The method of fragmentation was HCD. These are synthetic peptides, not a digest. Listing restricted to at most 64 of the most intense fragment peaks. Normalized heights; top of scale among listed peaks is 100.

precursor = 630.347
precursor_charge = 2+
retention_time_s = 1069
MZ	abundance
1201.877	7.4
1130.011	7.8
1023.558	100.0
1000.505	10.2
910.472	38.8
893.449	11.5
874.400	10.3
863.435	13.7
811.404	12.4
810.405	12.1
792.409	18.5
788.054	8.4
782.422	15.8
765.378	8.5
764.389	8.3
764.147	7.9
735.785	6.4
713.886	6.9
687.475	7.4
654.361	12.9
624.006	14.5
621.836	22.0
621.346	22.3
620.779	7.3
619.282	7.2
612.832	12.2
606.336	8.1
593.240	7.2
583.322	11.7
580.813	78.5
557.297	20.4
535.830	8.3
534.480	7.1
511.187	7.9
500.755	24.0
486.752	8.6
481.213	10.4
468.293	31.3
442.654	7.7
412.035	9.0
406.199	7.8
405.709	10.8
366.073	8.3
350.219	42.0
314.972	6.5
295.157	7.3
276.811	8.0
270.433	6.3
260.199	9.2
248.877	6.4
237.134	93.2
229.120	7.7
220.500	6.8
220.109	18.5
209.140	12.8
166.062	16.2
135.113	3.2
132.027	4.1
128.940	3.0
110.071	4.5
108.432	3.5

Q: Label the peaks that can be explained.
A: 110.071 is imm. H | 209.140 is a(2) | 237.134 is b(2) | 260.199 is y(2) | 295.157 is b(5)-NH3^2 | 350.219 is b(3) | 468.293 is y(4) | 500.755 is b(9)^2 | 557.297 is b(10)^2 | 580.813 is y(10)^2 | 583.322 is y(5) | 606.336 is b(5) | 621.346 is p-H2O^2 | 621.836 is p-NH3^2 | 654.361 is y(6) | 765.378 is y(7)-NH3 | 782.422 is y(7) | 792.409 is b(7) | 863.435 is b(8) | 893.449 is y(8)-NH3 | 910.472 is y(8) | 1000.505 is b(9) | 1023.558 is y(9)

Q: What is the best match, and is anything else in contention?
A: VHLQQADAHLK (secure)

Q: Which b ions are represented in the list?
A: b2, b3, b5, b7, b8, b9 and b10.

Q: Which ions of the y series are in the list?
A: y2, y4, y5, y6, y7, y8, y9 and y10.